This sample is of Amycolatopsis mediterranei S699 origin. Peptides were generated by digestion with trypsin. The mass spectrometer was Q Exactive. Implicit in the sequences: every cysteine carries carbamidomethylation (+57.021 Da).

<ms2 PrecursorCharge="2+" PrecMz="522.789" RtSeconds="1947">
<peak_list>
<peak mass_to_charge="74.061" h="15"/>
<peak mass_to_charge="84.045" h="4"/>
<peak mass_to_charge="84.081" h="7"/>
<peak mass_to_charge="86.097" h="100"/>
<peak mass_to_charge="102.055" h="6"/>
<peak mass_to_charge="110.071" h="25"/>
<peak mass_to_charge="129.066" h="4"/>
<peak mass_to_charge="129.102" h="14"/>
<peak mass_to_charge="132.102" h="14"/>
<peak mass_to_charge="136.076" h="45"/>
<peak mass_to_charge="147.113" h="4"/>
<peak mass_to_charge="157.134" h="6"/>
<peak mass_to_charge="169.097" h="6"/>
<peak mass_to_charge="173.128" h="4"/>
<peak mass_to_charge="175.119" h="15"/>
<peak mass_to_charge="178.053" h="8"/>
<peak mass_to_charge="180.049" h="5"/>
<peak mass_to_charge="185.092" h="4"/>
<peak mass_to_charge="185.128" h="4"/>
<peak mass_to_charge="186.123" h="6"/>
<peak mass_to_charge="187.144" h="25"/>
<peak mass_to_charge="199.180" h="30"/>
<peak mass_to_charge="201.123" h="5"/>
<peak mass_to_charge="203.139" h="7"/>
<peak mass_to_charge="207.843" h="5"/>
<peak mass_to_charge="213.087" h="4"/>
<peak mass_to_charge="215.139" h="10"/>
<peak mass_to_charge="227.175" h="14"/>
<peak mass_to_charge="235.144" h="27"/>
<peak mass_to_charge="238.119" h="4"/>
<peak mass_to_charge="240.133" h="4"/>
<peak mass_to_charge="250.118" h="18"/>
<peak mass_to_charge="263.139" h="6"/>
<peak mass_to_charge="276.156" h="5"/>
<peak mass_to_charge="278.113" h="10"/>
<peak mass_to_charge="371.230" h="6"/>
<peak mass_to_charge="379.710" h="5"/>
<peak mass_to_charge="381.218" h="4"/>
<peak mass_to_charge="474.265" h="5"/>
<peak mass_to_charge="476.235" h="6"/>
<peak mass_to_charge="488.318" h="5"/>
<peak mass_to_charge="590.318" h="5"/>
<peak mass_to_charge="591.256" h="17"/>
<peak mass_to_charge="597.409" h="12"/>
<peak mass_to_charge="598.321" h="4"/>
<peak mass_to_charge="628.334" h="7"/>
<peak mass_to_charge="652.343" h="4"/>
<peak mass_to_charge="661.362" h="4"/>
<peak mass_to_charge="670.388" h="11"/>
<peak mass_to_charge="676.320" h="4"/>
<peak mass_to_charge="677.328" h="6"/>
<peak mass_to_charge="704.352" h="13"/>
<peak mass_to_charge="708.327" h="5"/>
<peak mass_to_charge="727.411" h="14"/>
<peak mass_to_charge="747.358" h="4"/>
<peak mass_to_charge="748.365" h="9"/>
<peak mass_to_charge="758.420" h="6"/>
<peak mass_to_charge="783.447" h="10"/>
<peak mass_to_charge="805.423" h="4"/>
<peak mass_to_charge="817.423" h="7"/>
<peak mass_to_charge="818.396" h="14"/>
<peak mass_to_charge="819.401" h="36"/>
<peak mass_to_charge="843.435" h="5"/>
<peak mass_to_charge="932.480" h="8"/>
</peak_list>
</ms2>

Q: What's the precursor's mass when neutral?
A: Take the m/z, subtract 1.00728, multiply what remains by 2, and you get 1043.563 Da.

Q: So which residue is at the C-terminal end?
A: Arginine (R)

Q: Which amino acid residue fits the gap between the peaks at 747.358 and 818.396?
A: Subtraction gives 71.038, which matches the residue mass of alanine (A) (71.037).

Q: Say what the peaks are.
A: 84.045 [imm E-18], 86.097 [imm L/I], 102.055 [imm E], 175.119 [y(1)], 199.180 [a(2)], 227.175 [b(2)], 474.265 [y(4)], 676.320 [y(6)], 747.358 [y(7)], 818.396 [y(8)]

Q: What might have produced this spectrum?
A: ILAASDEGLR
Estimated confidence: 99%

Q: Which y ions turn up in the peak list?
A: y1, y4, y6, y7 and y8.

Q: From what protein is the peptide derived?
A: N5-carboxyaminoimidazole ribonucleotide mutase (purE, A0A9R0NRW8), residues 129 to 138.